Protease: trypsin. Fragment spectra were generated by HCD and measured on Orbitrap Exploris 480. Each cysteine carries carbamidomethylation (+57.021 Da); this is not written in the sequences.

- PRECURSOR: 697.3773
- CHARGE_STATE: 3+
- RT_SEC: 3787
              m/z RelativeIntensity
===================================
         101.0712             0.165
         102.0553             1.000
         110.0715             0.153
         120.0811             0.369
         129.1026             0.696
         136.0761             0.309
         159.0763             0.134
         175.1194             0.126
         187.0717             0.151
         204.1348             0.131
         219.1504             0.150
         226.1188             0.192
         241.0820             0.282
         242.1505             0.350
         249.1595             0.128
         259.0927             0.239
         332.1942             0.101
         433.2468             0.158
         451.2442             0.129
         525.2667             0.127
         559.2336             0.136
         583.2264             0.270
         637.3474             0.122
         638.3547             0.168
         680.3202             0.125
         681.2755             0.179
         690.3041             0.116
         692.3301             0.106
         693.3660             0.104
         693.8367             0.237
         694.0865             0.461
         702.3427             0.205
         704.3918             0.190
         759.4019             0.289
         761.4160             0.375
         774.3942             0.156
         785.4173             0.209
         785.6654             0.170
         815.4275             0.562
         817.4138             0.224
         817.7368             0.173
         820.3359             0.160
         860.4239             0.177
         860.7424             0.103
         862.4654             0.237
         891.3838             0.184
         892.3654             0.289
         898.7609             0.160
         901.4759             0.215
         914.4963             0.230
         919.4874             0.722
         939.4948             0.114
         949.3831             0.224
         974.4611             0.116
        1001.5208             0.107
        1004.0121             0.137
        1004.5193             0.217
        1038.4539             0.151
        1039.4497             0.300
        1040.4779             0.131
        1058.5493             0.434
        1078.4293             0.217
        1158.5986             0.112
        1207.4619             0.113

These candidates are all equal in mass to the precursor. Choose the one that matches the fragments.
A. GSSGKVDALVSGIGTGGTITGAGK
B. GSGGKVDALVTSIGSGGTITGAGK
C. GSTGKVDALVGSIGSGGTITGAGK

A = GSSGKVDALVSGIGTGGTITGAGK. Count of matched b and y ions: 12 for A, 6 for B and 5 for C.

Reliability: firm
Fragment matches:
| m/z | ion |
|---|---|
| 919.4874 | y11 |
| 129.1026 | y1-H2O |
| 815.4275 | b9 |
| 1058.5493 | b12 |
| 761.4160 | y9 |
| 862.4654 | y10 |
| 914.4963 | b10 |
| 901.4759 | y11-H2O |
| 702.3427 | b8 |
| 704.3918 | y8 |
| 638.3547 | y15++ |
| 204.1348 | y2 |
| 451.2442 | y11-H2O++ |
| 1001.5208 | b11 |
| 332.1942 | y4 |